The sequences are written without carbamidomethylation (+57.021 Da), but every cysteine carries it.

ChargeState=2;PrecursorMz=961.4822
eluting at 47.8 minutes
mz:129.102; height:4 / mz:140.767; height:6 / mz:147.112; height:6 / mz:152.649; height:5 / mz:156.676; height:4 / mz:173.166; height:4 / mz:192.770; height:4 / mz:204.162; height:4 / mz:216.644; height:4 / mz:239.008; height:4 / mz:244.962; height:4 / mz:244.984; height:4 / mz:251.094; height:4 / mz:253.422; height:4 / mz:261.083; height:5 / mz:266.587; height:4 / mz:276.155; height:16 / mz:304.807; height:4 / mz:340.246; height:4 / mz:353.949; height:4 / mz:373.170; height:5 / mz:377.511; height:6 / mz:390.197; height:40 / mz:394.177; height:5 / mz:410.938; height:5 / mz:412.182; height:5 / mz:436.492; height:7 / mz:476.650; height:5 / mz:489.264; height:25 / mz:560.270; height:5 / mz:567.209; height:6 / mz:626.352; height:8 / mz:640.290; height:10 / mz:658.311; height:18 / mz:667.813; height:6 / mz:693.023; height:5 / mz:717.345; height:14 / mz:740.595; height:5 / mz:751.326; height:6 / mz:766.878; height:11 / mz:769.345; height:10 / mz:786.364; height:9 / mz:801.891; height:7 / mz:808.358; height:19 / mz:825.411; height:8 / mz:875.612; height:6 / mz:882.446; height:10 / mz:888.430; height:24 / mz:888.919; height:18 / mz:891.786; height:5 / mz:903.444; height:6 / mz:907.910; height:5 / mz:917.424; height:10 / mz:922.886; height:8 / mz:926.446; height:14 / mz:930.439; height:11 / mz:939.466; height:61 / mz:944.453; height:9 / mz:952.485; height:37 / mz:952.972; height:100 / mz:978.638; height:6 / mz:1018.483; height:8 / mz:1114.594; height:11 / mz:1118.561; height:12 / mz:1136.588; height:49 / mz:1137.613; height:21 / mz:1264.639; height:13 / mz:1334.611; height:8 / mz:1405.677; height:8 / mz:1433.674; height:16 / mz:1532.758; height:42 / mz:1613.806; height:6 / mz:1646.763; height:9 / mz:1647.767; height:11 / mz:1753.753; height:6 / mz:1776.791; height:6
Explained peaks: none made
What it could be: unknown
Measured neutral mass: 1920.950 Da

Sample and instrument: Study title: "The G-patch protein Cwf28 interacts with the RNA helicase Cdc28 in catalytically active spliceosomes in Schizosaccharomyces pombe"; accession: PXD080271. Sample: Schizosaccharomyces pombe. The study asks which proteins associate with the essential fission yeast G-patch protein Cwf28, to place it within the spliceosome. Native Cwf28-containing complexes were isolated by tandem affinity purification from a TAP-tagged strain and identified by LC-MS/MS. Two biological replicates were each measured in technical duplicate, with no control pulldown. Conditions of this sample: strain: h- cwf28-TAP::KanMX4; genotype: Cwf28 C-terminally TAP-tagged; material: tandem affinity purification eluate from cells; treatment: bait: Cwf28-TAP; medium: YE + 5S, 32 °C; extract: tandem affinity purification, tryptic digest. Protease used: trypsin. The fragmentation method was HCD, and the measurements were made on LTQ Orbitrap Elite.